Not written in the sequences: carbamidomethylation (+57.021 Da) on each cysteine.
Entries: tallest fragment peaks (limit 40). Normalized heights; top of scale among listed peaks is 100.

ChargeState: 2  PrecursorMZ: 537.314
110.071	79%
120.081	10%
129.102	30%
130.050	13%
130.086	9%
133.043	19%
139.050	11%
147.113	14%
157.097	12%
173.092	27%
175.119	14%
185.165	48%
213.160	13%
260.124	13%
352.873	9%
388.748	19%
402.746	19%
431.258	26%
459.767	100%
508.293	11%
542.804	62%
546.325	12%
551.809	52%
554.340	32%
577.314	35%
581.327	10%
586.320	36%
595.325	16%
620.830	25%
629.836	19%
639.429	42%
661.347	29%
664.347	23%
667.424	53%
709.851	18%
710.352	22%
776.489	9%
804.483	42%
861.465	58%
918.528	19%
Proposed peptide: LVSIDSPSKK, good, 90%
Molecular formula: C47H84N12O16
Calculated mass: 1072.6128 Da
Source protein: M20/M25/M40 family metallo-hydrolase (GQ588_01350, A0A857DDU2)
Residues: 12-21
Organism: Dehalobacter restrictus
Neutral mass: 1072.613 Da
Residues the ladder does not order: L1-V2, S3-I4, S6-K9
Interpreted peaks: {"129.102": "y1-H2O+", "130.086": "y1-NH3+", "147.113": "y1+", "185.165": "a2+", "213.160": "b2+", "546.325": "y5+", "661.347": "y6+", "861.465": "y8+"}

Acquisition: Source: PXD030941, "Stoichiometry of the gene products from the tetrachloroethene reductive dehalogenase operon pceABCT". Species sampled: Dehalobacter restrictus. Digestion enzyme: trypsin. Acquisition: HCD on Orbitrap Exploris 480.